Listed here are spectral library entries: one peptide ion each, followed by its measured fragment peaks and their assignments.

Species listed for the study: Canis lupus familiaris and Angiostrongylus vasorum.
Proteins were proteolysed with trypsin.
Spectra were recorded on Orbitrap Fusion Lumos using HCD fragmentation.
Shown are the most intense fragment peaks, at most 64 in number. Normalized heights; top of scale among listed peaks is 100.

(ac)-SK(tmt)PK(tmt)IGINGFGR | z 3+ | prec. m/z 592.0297
(110.071, 9)
(175.118, 21) [y1]
(178.278, 59)
(184.779, 4)
(215.113, 5) [y2-NH3]
(230.169, 25) [cleaved tag]
(243.107, 4)
(244.128, 4)
(248.180, 5)
(416.261, 5)
(442.700, 4)
(457.315, 5)
(459.245, 7)
(459.312, 10) [a2]
(471.312, 15) [b4 2+]
(487.306, 22) [b2]
(503.291, 5)
(513.778, 5)
(513.856, 9)
(527.853, 14) [b5 2+]
(549.014, 7) [y11 3+]
(556.365, 11) [b6 2+]
(567.805, 6)
(568.310, 7)
(580.350, 4)
(581.805, 4)
(582.305, 6)
(582.808, 11)
(586.025, 17) [precursor-H2O 3+]
(598.909, 10)
(600.344, 9)
(601.347, 9)
(612.907, 9) [b7 2+]
(635.876, 6) [y10-NH3 2+]
(644.389, 40) [y10 2+]
(663.353, 5) [y6]
(666.023, 6)
(669.928, 9) [b8 2+]
(690.352, 5)
(698.438, 13) [b9 2+]
(720.377, 15) [y7]
(757.975, 12)
(771.971, 5) [b10 2+]
(772.958, 15)
(786.495, 4)
(800.468, 5)
(801.467, 15)
(808.976, 81)
(809.981, 100)
(814.615, 5)
(833.464, 5) [y8]
(857.361, 4)
(888.487, 5)
(1025.543, 6)
(1026.546, 10)
(1130.640, 8)
(1132.652, 5)
(1133.655, 5)
(1152.301, 4)
(1287.766, 8) [y10]
(1446.816, 7)
(1459.821, 20)
(1463.839, 23)
(1465.832, 15)
Estimated confidence: near certain, 99%

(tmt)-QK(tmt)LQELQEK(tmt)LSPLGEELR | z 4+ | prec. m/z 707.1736
(175.118, 33) [y1]
(178.275, 10)
(178.282, 24)
(230.113, 29)
(230.169, 45) [cleaved tag]
(271.175, 8) [y2-NH3]
(288.202, 54) [y2]
(344.249, 9)
(358.228, 9) [b1]
(358.246, 18) [b2 2+]
(400.791, 10)
(414.788, 9) [b3 2+]
(417.244, 10) [y3]
(464.820, 8)
(478.817, 13) [b4 2+]
(529.341, 16)
(543.339, 35) [b5 2+]
(589.283, 7)
(599.880, 16) [b6 2+]
(603.308, 9) [y5]
(605.042, 25) [b9 3+]
(633.405, 8)
(642.737, 24) [b10 3+]
(643.395, 7)
(662.415, 8)
(663.909, 14) [b7 2+]
(665.745, 8)
(666.076, 13)
(671.747, 33) [b11 3+]
(685.912, 13) [y10 2+]
(702.918, 18) [precursor-NH3 4+]
(703.167, 21) [precursor-NH3 4+ iso1]
(716.391, 7) [y6]
(728.431, 14) [b8 2+]
(741.794, 9) [b13 3+]
(760.800, 11) [b14 3+]
(776.380, 11)
(794.485, 8)
(803.815, 14) [b15 3+]
(804.149, 25) [b15 3+ iso1]
(813.445, 40) [y7]
(841.156, 8)
(846.829, 32) [b16 3+]
(866.172, 11)
(871.004, 10) [y13 2+]
(871.508, 13) [y13 2+ iso1]
(884.178, 8)
(884.515, 20) [b17 3+]
(885.037, 9)
(889.852, 27)
(890.185, 100)
(900.476, 30) [y8]
(906.423, 7)
(928.552, 8)
(935.526, 10) [y14 2+]
(964.103, 8)
(970.421, 8)
(1000.056, 12)
(1007.116, 12) [b11 2+]
(1013.560, 26) [y9]
(1056.096, 8) [y16 2+]
(1085.671, 8) [b5]
(1248.205, 9)
(1255.709, 11)
Estimated confidence: near certain, 99%

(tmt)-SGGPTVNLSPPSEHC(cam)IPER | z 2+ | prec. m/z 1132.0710
(101.059, 13)
(109.064, 3)
(112.075, 7)
(113.059, 6)
(117.054, 5)
(119.070, 5)
(143.070, 3)
(148.096, 100)
(149.080, 8)
(155.070, 4)
(175.118, 11) [y1]
(178.275, 11)
(178.282, 22)
(191.515, 3)
(208.108, 4)
(217.788, 3)
(230.169, 26) [cleaved tag]
(262.129, 3)
(269.124, 4)
(311.134, 10)
(314.179, 3)
(328.161, 4)
(384.187, 3) [y3-NH3]
(391.119, 3)
(401.214, 12) [y3]
(407.649, 4)
(412.218, 3) [PTVN internal]
(431.243, 10) [b3]
(439.193, 10)
(520.250, 4)
(548.246, 4) [PPSEH internal]
(565.530, 3)
(575.894, 3)
(601.349, 9) [a5]
(629.344, 14) [b5]
(700.418, 7) [a6]
(708.273, 4) [PPSEHC(cam) internal]
(712.365, 4)
(728.409, 8) [b6]
(742.123, 3)
(808.462, 4)
(811.389, 9) [y6]
(830.344, 4)
(842.456, 13) [b7]
(927.545, 4) [a8]
(955.541, 9) [b8]
(1025.559, 4)
(1042.571, 11) [b9]
(1110.560, 4)
(1124.052, 4)
(1124.513, 4) [y9]
(1204.549, 4) [y10-NH3]
(1221.568, 16) [y10]
(1222.569, 21) [y10 iso1]
(1308.592, 6) [y11]
(1309.602, 8) [y11 iso1]
(1324.180, 4)
(1334.490, 3)
(1421.683, 6) [y12]
(1519.699, 4)
(1535.727, 6) [y13]
(1536.734, 7) [y13 iso1]
(1633.872, 4)
(1638.496, 4)
Estimated confidence: near certain, 99%

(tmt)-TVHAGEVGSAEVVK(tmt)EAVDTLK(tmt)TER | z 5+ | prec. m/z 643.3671
(110.071, 22) [immonium H]
(175.118, 15) [y1]
(178.277, 90)
(178.284, 30)
(187.071, 7) [GE internal]
(230.113, 10)
(230.169, 24) [cleaved tag]
(248.180, 10)
(258.108, 8) [AGE internal]
(270.178, 10)
(283.674, 9)
(284.175, 88) [b3 2+]
(319.694, 25) [b4 2+]
(322.184, 8)
(330.720, 8)
(331.217, 15) [b1]
(345.139, 6) [GSAE internal]
(348.205, 55) [b5 2+]
(398.728, 29)
(402.291, 6) [a2]
(412.726, 67) [b6 2+]
(430.285, 85) [b2]
(442.980, 7)
(448.262, 9)
(481.286, 6)
(488.802, 43) [y6 2+]
(490.772, 12) [b8 2+]
(525.283, 10) [b9-H2O 2+]
(539.349, 8) [a3]
(544.373, 9)
(567.344, 20) [b3]
(616.370, 13) [y12 3+]
(631.366, 11) [y9 2+]
(634.324, 7) [b11 2+]
(649.394, 14) [y13 3+]
(716.086, 18) [y15 3+]
(744.436, 7)
(745.097, 32) [y16 3+]
(758.101, 10)
(764.104, 100) [y17 3+]
(772.976, 8)
(773.480, 10)
(797.127, 35) [y18 3+]
(799.363, 7)
(824.449, 10) [b6]
(830.024, 8)
(840.142, 8) [y19 3+]
(859.147, 21) [y20 3+]
(874.519, 15) [y11 2+]
(924.051, 17) [y12 2+]
(943.087, 7)
(973.583, 10) [y13 2+]
(976.598, 12) [y6]
(1038.083, 6)
(1066.587, 10)
(1073.629, 12) [y15 2+]
(1074.598, 8) [y7-NH3]
(1100.627, 7)
(1117.133, 13) [y16 2+]
(1145.651, 15) [y17 2+]
(1193.467, 6)
(1314.708, 10)
(1390.772, 7) [y10]
(1679.534, 7)
Estimated confidence: near certain, 99%

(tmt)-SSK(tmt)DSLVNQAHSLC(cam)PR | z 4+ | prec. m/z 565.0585
(101.071, 7) [immonium Q]
(110.071, 26) [immonium H]
(136.075, 17)
(175.119, 7) [y1]
(178.278, 56)
(182.081, 4)
(197.705, 4)
(200.404, 4)
(225.097, 9) [HS internal]
(226.082, 5)
(230.170, 17) [cleaved tag]
(235.118, 4)
(243.109, 10) [NQ internal]
(244.034, 5)
(255.145, 13) [y2-NH3]
(272.171, 9) [y2]
(376.187, 12) [y6-H2O 2+]
(385.193, 14) [y6 2+]
(422.673, 5)
(438.763, 20) [b4 2+]
(473.273, 7) [b5-H2O 2+]
(474.200, 5)
(482.279, 41) [b5 2+]
(513.609, 5)
(524.318, 6)
(524.824, 38)
(529.814, 7) [b6-H2O 2+]
(538.821, 100) [b6 2+]
(542.639, 6) [b11 3+]
(543.576, 5)
(545.287, 13) [y4]
(558.242, 5)
(560.556, 15) [precursor-H2O 4+]
(560.803, 19) [precursor-NH3 4+]
(571.651, 6) [b12 3+]
(574.357, 12)
(588.355, 64) [b7 2+]
(596.870, 6)
(599.158, 5)
(600.345, 5)
(603.678, 5)
(629.668, 4)
(632.318, 78) [y5]
(645.377, 81) [b8 2+]
(653.891, 21)
(686.300, 22)
(695.408, 14)
(700.103, 5)
(700.894, 12) [b9-NH3 2+]
(709.407, 23) [b9 2+]
(722.413, 7)
(744.924, 16) [b10 2+]
(751.363, 6) [y6-H2O]
(769.377, 79) [y6]
(840.413, 26) [y7]
(932.101, 5)
(968.473, 8) [y8]
(1043.359, 5)
(1082.526, 8)
(1093.487, 7)
(1289.744, 5) [b8]
(1505.316, 6)
(1584.881, 5)
(1640.182, 6)
Estimated confidence: near certain, 99%